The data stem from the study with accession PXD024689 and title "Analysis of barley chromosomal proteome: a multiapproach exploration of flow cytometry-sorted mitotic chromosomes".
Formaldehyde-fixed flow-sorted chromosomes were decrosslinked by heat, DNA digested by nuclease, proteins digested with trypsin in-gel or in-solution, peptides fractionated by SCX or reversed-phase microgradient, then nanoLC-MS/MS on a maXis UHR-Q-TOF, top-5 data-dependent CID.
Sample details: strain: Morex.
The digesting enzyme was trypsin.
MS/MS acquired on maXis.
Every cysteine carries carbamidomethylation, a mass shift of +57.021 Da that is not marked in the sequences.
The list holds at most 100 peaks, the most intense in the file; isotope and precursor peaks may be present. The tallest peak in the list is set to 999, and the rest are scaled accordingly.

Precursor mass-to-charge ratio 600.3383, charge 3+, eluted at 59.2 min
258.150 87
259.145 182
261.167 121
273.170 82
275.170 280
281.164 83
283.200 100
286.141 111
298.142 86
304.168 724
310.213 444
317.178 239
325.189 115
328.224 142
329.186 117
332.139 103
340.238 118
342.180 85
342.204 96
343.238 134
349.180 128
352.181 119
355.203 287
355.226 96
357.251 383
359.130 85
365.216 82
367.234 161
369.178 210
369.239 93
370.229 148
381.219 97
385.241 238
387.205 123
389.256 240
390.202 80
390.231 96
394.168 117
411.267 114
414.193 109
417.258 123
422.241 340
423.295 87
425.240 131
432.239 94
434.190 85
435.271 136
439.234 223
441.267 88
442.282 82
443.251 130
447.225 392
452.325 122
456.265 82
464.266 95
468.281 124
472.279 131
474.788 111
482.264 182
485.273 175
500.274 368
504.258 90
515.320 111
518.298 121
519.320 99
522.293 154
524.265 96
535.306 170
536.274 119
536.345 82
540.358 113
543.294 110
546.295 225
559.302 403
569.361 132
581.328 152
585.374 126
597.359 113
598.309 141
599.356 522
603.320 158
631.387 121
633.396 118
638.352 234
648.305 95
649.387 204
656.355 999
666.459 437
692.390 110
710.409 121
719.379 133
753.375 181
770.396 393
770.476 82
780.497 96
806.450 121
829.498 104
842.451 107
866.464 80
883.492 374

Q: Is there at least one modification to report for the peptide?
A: The answer is no.

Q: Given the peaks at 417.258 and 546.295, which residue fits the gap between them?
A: Difference 129.037, in line with glutamate (E) (residue mass 129.043).

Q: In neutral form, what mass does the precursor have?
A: From (m/z − 1.00728) × 3 we get 1797.993 Da.

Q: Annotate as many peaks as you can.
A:
- 656.355: y5
- 304.168: b3
- 559.302: y4
- 770.396: y6
- 447.225: int. GFLE
- 883.492: y7
- 422.241: y3
- 275.170: y2
- 389.256: a4
- 546.295: b5
- 753.375: y6-NH3
- 443.251: int. LEIS
- 417.258: b4
- 518.298: a5
- 325.189: int. LNP
- 258.150: y2-NH3
- 866.464: y7-NH3
- 390.202: int. FLE

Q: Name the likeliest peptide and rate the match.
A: VGFLEISGLLNPHFQK
Match probability: 0.99
Next best: none found

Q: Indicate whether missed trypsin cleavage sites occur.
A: Missed cleavages: none.

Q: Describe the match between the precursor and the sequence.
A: Theoretical m/z = 600.3332, thus error = +8.5 ppm.